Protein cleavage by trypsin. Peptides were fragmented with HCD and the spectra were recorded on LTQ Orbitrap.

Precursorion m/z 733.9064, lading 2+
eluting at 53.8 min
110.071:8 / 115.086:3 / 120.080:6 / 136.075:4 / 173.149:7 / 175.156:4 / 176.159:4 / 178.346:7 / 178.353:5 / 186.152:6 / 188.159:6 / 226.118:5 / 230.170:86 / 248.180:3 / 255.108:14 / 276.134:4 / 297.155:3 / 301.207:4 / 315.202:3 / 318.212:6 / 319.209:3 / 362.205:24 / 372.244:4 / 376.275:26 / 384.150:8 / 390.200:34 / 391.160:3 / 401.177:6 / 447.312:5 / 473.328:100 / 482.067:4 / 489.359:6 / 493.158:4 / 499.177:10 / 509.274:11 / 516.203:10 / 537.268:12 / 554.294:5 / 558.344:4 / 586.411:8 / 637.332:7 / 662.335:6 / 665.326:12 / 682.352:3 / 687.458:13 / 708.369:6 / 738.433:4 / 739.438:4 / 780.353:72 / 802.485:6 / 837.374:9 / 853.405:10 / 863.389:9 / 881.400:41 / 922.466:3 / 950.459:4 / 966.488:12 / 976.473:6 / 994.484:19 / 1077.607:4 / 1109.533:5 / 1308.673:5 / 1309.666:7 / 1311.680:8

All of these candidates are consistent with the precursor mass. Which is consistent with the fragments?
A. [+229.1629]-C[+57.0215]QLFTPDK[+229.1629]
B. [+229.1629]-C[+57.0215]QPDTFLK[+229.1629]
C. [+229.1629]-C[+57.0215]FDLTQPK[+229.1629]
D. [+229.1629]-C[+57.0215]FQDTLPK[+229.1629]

Option D: [+229.1629]-C[+57.0215]FQDTLPK[+229.1629]. Per candidate, the matched b and y ions number 3 for A, 4 for B, 6 for C and 12 for D.

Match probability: 0.99
Fragment annotation:
* 120.080 = Imm-F
* 230.170 = intact tag
* 276.134 = internal FQ
* 362.205 = a1
* 376.275 = y1
* 390.200 = b1
* 391.160 = internal FQD
* 473.328 = y2
* 509.274 = a2
* 537.268 = b2
* 586.411 = y3
* 637.332 = a3
* 665.326 = b3
* 687.458 = y4
* 780.353 = b4
* 802.485 = y5
* 853.405 = a5
* 863.389 = b5-H2O
* 881.400 = b5
* 966.488 = a6
* 976.473 = b6-H2O
* 994.484 = b6
* 1077.607 = y7